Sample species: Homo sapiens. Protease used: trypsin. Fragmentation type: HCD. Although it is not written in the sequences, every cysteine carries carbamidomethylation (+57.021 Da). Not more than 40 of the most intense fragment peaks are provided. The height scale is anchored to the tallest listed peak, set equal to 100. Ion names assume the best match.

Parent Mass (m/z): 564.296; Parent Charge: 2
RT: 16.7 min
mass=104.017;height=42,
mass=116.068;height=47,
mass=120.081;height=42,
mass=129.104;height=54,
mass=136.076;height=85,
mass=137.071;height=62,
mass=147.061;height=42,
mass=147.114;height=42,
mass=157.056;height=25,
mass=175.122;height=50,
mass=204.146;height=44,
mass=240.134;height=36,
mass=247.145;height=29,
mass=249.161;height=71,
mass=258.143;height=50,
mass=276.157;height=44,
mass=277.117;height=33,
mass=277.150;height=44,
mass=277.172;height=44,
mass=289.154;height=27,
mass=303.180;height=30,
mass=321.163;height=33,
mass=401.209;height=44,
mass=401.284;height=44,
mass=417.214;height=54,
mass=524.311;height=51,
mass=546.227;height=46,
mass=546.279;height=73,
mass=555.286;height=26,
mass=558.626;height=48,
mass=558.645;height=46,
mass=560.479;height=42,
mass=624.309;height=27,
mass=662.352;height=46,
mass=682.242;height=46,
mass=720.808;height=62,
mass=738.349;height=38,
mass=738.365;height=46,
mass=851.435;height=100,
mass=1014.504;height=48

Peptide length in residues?
9 amino acid residues.

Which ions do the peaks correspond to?
175.122	y1
303.180	y2
624.309	y5
738.349	y6
851.435	y7
1014.504	y8
277.150	b2
662.352	b6
417.214	y7-H2O 2+
249.161	a2
555.286	precursor-H2O 2+
136.076	imm. Y

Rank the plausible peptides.
LYLNTGYQR (confident, 99%)

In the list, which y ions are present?
y1, y2, y5, y6, y7 and y8.